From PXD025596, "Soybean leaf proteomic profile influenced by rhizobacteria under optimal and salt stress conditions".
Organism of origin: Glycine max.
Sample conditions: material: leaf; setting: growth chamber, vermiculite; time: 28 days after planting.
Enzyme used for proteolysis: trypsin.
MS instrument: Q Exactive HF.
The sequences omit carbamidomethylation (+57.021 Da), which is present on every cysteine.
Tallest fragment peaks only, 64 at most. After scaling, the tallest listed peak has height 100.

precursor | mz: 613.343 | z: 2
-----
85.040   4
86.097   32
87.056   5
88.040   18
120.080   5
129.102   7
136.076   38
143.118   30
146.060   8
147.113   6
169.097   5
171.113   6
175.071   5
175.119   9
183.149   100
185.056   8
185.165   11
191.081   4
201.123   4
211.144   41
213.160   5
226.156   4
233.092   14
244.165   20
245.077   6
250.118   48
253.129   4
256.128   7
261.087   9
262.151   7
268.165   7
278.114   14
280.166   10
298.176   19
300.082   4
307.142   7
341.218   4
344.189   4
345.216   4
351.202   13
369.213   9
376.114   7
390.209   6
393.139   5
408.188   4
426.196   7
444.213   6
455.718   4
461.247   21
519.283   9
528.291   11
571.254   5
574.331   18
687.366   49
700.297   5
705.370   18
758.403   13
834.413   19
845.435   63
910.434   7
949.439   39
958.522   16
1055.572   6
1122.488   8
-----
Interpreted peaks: y1 +K 147.11 | y2 +P 244.17 | y3 +T 345.22 | y7 687.37 | y7^2+ 344.19 | y8 +A 758.40 | y9 +S 845.44 | y10 +L 958.52 | y11 +P 1055.57 | y11^2+ 528.29 | b2 +GI 171.11 | b3 +P 268.17 | y1-H2O 129.10 | y2-H2O 226.16 | a2 143.12 | int. SAP 256.13 | int. PLS-H2O 280.17 | int. PLS 298.18 | int. PLSA 369.21 | imm. L/I 86.10
Peptide: GIPLSAPASSTPK
Match confidence: 99%
Not ruled out: none in contention
PTMs: none
Chemical formula: C54H92N14O18
Calculated mass: 1224.6714 Da
Backbone bonds with an ion: 8 of 12
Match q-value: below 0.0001
Order not shown by the fragments: G1-I2, P7-S10
Probably co-isolated: NYDEMLAQSR [z=2] - y1 175.12 | y2 262.15 | b2 278.11 | y3 390.21 | b3 393.14 | y4 461.25 | y5 574.33 | y6 705.37 | y7 834.41 | y8 949.44